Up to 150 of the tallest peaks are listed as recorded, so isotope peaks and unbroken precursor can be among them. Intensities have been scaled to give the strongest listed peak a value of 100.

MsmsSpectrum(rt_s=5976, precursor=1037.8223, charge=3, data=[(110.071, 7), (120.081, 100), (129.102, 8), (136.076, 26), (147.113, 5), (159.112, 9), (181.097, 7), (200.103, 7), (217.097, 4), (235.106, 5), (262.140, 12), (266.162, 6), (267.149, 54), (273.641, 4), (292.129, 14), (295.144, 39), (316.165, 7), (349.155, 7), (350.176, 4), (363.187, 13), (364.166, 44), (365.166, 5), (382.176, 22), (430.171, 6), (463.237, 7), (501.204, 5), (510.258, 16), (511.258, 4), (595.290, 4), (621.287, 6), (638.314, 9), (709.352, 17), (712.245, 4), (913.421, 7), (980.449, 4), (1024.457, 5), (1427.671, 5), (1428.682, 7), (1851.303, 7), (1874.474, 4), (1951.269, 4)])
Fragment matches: 147.113 is y1 +K | 262.140 is y2 +D | 363.187 is y3 +T | 510.258 is y4 +F | 638.314 is y5 +Q | 709.352 is y6 +A | 1427.671 is y13 | 295.144 is b2 +FF | 382.176 is b3 +S | 129.102 is y1-H2O | 621.287 is y5-NH3 | 364.166 is b3-H2O | 463.237 is b4-H2O | 267.149 is a2 | 200.103 is internal-AQ | 217.097 is internal-FS-H2O | 235.106 is internal-FS | 266.162 is internal-HK | 292.129 is internal-YQ | 110.071 is Imm-H | 120.081 is Imm-F | 136.076 is Imm-Y | 365.166 is b3-H2O 13C | 511.258 is y4 13C | 1428.682 is y13 13C
Sequence: FFSVYQGFGGAEEHKGEFANTVAQFTDK, 90%
Chemical formula: C143H199N35O44
Monoisotopic mass: 3110.4410 Da
Error: +1.3 ppm
Intensity explained: 83%
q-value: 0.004
Observed mass: 3110.445 Da
Residues whose order the peaks leave open: V4-K15, G16-V22

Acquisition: Taxon: Haloferax volcanii. Protein digestion was performed with trypsin. Which instrument and fragmentation? LTQ Orbitrap Velos and HCD.